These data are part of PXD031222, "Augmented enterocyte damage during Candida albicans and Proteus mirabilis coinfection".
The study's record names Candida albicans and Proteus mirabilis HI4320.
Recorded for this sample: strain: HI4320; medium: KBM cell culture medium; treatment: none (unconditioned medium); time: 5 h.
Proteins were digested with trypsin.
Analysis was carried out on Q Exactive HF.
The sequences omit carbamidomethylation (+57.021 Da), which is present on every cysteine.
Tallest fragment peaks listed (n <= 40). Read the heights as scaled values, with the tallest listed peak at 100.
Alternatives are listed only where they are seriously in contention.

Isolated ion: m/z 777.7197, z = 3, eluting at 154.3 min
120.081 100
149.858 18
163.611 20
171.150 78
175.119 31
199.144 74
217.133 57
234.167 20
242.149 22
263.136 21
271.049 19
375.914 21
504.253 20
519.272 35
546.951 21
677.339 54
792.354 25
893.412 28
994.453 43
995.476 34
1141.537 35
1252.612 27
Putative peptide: VVIFSAGTGNPFFTTDSAACLR
Chance of being right: 0.90
PTMs: only the fixed ones | Chemical formula: C104H159N27O32S | Explained intensity: 63% | Cleavages seen: 8 of 21 | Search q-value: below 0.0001 | Order not fixed by the main ion series: I3-F12, S17-A18, A19-L21
What each peak is:
mz,ion
120.081,imm F
171.150,a(2)
175.119,y(1)
199.144,b(2)
519.272,y(4)
677.339,y(6)
792.354,y(7)
893.412,y(8)
994.453,y(9)
1141.537,y(10)